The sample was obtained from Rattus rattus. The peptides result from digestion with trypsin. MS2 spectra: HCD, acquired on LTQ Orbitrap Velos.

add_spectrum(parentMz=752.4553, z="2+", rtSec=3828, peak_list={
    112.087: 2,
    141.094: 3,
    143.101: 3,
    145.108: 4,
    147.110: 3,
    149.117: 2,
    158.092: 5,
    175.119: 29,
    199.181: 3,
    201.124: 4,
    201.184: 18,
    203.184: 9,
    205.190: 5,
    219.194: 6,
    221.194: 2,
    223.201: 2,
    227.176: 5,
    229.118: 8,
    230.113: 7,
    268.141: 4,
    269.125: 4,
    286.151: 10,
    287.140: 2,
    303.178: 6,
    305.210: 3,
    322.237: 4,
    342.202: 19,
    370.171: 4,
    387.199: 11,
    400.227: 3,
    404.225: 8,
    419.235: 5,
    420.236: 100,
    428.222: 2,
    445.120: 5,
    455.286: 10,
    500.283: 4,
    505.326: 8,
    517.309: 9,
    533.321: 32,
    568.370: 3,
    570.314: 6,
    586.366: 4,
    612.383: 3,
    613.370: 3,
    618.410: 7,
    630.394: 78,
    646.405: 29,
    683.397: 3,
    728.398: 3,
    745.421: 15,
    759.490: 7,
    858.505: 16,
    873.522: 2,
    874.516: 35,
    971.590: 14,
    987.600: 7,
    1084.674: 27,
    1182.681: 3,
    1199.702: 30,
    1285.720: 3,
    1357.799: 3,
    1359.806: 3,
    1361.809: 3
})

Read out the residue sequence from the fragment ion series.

The precursor's neutral mass is 1502.896 Da, given m/z 752.4553 and charge 2+.

y series, read from the C-terminus, beginning at water plus a proton (19.018):
y1 175.119: +156.101 = R
y2 303.178: +128.059 = Q
y3 404.225: +101.047 = T
y4 517.309: +113.084 = L/I
y5 630.394: +113.085 = L/I
y6 745.421: +115.027 = D
y7 858.505: +113.084 = L/I
y8 971.590: +113.085 = L/I
y9 1084.674: +113.084 = L/I
Final y -> MH+: 419.23 = D with the terminal +304.21

Stepping through the b ions from the N-terminus, beginning from a proton (1.007):
b1 420.236: +419.229 = D with the terminal +304.21
b2 533.321: +113.085 = L/I
b3 646.405: +113.084 = L/I
b4 759.490: +113.085 = L/I
b5 874.516: +115.026 = D
b6 987.600: +113.084 = L/I

The matching peptide is [+304.2054]-DLLIDILTQR; 1502.897 Da is its calculated mass. The ladders do not distinguish L from I.

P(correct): 0.99
Assigned peaks:
175.119 → y1
303.178 → y2
404.225 → y3
517.309 → y4
630.394 → y5
745.421 → y6
858.505 → y7
971.590 → y8
1084.674 → y9
420.236 → b1
533.321 → b2
646.405 → b3
759.490 → b4
874.516 → b5
987.600 → b6
158.092 → y1-NH3
286.151 → y2-NH3
387.199 → y3-NH3
500.283 → y4-NH3
612.383 → y5-H2O
613.370 → y5-NH3
728.398 → y6-NH3
505.326 → a2
618.410 → a3
199.181 → int. LL-CO
201.124 → int. ID-CO
227.176 → int. LL
229.118 → int. ID
230.113 → int. TQ
342.202 → int. LID
455.286 → int. LLID
112.087 → immonium R-NH3
305.210 → cleaved tag